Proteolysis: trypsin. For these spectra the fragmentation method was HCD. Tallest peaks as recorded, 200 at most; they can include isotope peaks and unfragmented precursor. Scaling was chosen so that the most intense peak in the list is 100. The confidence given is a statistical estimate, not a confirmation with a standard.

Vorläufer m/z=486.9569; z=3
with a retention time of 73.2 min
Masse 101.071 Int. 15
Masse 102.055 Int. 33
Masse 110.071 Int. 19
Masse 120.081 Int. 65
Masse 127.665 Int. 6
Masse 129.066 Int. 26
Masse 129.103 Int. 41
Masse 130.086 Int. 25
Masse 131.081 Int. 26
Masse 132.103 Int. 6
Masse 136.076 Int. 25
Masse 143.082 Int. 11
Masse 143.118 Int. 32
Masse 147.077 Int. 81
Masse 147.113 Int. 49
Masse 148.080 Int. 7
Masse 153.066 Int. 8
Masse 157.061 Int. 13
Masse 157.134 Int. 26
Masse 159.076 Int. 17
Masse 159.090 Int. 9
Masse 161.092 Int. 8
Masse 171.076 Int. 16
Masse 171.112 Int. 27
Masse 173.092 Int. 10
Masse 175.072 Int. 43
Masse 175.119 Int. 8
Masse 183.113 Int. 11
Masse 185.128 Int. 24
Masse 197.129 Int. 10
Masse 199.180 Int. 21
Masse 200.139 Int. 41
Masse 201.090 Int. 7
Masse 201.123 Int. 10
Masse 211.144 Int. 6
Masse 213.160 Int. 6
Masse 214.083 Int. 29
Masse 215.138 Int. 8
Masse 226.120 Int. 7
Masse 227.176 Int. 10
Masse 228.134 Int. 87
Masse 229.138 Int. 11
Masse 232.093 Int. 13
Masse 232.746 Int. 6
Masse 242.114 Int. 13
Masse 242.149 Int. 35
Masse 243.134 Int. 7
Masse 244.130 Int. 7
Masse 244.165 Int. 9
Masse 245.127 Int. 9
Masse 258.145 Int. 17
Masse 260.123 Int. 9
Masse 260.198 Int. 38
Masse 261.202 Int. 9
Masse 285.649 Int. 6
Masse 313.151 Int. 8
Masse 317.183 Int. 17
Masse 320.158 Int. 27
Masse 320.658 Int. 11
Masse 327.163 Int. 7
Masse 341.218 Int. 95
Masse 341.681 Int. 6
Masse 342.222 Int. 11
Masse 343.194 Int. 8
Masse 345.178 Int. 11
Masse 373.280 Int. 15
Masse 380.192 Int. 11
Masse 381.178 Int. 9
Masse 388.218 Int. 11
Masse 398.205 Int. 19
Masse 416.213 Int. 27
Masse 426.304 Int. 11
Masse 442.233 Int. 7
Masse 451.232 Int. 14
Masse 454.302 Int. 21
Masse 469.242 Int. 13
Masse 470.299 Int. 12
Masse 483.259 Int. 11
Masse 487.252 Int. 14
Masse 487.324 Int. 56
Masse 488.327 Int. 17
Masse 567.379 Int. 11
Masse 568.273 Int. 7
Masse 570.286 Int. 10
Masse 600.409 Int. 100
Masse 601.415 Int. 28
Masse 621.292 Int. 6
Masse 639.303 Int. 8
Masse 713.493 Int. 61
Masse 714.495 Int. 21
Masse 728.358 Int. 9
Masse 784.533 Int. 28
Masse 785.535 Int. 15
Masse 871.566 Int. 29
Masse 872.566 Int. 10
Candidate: SSGLAATSAIINLLK - 0.99
Elemental formula: C64H115N17O21 | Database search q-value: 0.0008 | Termini: one end was not made by the enzyme | Order not shown by the fragments: A6-T7
Fragment ions: 600.41 (y5), 341.22 (IIN internal), 147.08 (a2), 713.49 (y6), 147.11 (y1), 175.07 (b2), 129.10 (y1-H2O), 260.20 (y2), 242.15 (GLA internal), 214.08 (b3-H2O), 871.57 (y8), 784.53 (y7), 601.42 (y5 iso1), 416.21 (b5), 130.09 (y1-NH3), 714.50 (y6 iso1), 454.30 (IINL internal), 398.21 (b5-H2O), 317.18 (a4), 258.15 (SGL internal), 785.54 (y7 iso1), 373.28 (y3), 242.11 (ATS-H2O internal), 469.24 (b6-H2O), 232.09 (b3), 157.06 (b2-H2O), 470.30 (y4-NH3), 345.18 (b4), 388.22 (a5), 342.22 (IIN internal iso1), 570.29 (b7-H2O), 872.57 (y8 iso1), 260.12 (ATS internal), 728.36 (b9-H2O), 261.20 (y2 iso1), 244.17 (y4 2+), 148.08 (a2 iso1), 244.13 (AAT internal), 226.12 (AAT-H2O internal), 327.16 (b4-H2O)